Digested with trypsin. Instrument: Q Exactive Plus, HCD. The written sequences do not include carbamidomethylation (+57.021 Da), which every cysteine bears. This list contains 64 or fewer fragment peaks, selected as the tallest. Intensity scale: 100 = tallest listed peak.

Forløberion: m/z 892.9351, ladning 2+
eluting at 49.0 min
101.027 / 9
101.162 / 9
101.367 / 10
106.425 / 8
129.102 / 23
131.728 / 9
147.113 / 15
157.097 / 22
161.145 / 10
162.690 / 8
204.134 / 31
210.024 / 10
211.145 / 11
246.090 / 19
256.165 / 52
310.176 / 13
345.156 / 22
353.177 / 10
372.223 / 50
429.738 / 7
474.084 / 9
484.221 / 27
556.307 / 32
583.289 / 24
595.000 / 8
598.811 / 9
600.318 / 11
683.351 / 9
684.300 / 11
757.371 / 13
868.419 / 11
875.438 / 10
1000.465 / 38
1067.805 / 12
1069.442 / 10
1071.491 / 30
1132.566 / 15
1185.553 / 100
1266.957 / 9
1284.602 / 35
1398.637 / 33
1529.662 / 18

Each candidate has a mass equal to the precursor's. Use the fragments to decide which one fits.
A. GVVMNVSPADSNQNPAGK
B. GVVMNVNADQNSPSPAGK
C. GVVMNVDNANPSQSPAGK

B; GVVMNVNADQNSPSPAGK. Matched b and y ions per candidate: 9 for A, 13 for B and 9 for C.

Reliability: 99%
Marked peaks: [(129.102, "a2"), (147.113, "y1"), (157.097, "b2"), (204.134, "y2"), (246.090, "internal-MN"), (256.165, "b3"), (345.156, "internal-VMN"), (372.223, "y4"), (484.221, "b5-NH3"), (556.307, "y6"), (583.289, "b6-NH3"), (600.318, "b6"), (757.371, "y8"), (868.419, "y9-NH3"), (1000.465, "y10"), (1071.491, "y11"), (1185.553, "y12"), (1284.602, "y13"), (1398.637, "y14")]